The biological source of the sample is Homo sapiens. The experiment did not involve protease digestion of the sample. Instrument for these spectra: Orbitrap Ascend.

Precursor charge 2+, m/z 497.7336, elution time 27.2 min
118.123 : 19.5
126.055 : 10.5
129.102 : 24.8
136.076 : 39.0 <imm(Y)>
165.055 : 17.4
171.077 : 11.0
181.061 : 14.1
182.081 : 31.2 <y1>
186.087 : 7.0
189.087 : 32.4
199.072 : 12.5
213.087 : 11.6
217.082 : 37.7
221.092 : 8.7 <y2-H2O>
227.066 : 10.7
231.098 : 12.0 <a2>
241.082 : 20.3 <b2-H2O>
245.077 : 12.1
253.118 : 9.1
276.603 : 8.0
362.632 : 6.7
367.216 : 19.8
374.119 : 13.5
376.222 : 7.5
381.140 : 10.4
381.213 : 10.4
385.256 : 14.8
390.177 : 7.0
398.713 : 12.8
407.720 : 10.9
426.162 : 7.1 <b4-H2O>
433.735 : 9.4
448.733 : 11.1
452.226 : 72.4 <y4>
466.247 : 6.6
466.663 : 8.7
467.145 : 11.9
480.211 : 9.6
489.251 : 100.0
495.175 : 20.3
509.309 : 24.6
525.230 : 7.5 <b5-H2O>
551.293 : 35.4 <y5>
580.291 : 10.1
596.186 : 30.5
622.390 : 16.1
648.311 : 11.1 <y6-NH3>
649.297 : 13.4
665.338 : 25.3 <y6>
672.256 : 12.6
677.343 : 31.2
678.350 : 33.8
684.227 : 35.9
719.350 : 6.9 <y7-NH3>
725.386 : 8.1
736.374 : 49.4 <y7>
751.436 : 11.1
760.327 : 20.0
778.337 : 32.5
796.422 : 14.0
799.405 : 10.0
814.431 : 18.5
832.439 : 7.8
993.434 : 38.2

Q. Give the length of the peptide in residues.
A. Peptide length = 9 residues.

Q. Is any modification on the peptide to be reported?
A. The answer is no.

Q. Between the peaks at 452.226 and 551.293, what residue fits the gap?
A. Gap: 99.067 | Match: valine (V) | Residue mass: 99.068

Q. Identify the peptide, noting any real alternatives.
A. EEANVGRGY, confident, 99%